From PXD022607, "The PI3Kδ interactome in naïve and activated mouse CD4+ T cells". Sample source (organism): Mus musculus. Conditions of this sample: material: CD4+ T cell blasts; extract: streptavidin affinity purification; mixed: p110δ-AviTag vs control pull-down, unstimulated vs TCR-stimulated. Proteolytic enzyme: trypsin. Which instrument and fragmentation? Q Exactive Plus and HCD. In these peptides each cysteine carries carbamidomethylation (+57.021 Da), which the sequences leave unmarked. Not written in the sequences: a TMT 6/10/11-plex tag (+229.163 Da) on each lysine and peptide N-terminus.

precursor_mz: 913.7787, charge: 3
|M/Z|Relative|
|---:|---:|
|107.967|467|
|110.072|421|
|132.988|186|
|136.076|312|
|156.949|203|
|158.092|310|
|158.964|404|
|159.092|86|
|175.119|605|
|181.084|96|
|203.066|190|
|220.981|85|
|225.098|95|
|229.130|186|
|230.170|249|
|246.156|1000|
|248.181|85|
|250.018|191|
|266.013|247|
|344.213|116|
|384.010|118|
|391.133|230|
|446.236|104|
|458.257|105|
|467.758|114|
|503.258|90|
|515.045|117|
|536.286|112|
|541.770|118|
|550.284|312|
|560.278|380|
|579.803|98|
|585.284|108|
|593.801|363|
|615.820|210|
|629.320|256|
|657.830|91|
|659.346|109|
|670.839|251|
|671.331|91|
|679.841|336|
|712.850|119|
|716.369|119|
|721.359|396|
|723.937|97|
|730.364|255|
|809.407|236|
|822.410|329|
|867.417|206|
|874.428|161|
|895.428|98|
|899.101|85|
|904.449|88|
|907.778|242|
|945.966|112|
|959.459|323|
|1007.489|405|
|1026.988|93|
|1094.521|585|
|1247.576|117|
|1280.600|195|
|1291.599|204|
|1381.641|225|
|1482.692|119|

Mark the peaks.
175.119 = y1 +R; 246.156 = y2 +A; 446.236 = y4 +AE; 503.258 = y5 +G; 560.278 = y6 +G; 659.346 = y7 +V; 822.410 = y8 +Y; 1007.489 = y10 +GQ; 1094.521 = y11 +S; 1280.600 = y12 +W; 1381.641 = y13 +T; 1482.692 = y14 +T; 344.213 = b1 +N; 458.257 = b2 +N; 550.284 = b7++; 593.801 = b8++ +S; 629.320 = b9++ +A; 679.841 = b10++ +T; 730.364 = b11++ +T; 895.428 = b14++ +WSG; 959.459 = b15++ +Q; 1247.576 = b21++; 158.092 = y1-NH3; 229.130 = y2-NH3; 874.428 = b5-NH3; 541.770 = b7-NH3++; 585.284 = b8-NH3++; 670.839 = b10-H2O++; 671.331 = b10-NH3++; 721.359 = b11-H2O++; 907.778 = precursor-H2O+++; 225.098 = int(HS); 110.072 = immonium H; 136.076 = immonium Y; 159.092 = immonium W; 230.170 = whole tag

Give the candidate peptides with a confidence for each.
NNYRNAHSATTWSGQYVGGAEAR (confident)

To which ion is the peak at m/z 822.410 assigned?
m/z 822.410 is labelled y8, which refers to the last 8 residues (YVGGAEAR), charge 1+.

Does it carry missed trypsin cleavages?
missed=1; after R4.

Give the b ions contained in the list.
b1, b2, b7, b8, b9, b10, b11, b14, b15 and b21.